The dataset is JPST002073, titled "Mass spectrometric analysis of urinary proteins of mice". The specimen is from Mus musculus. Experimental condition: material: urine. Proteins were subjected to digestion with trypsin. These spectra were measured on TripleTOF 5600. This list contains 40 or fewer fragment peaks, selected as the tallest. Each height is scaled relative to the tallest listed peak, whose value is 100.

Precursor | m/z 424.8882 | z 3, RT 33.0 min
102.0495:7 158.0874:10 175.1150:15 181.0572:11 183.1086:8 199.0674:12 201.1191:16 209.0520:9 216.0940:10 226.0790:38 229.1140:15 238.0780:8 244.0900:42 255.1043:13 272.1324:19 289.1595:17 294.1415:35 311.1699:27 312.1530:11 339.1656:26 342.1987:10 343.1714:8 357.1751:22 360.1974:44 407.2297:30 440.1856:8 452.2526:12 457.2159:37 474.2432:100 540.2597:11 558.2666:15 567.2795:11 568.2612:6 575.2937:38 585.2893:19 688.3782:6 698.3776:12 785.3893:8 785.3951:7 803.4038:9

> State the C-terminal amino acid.
It is arginine (R).

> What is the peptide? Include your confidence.
- ENIIDLTNANR (almost certain, 99%)

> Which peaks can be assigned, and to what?
a2 216.0940
b2-H2O 226.0790
y4-NH3++ 229.1140
b2 244.0900
y2-NH3 272.1324
y2 289.1595
b3-H2O 339.1656
y3-NH3 343.1714
b3 357.1751
y3 360.1974
b4-H2O 452.2526
y4-NH3 457.2159
y4 474.2432
y5-NH3 558.2666
b5-H2O 567.2795
b5-NH3 568.2612
y5 575.2937
b5 585.2893
y6 688.3782
b6 698.3776
y7-H2O 785.3893
y7 803.4038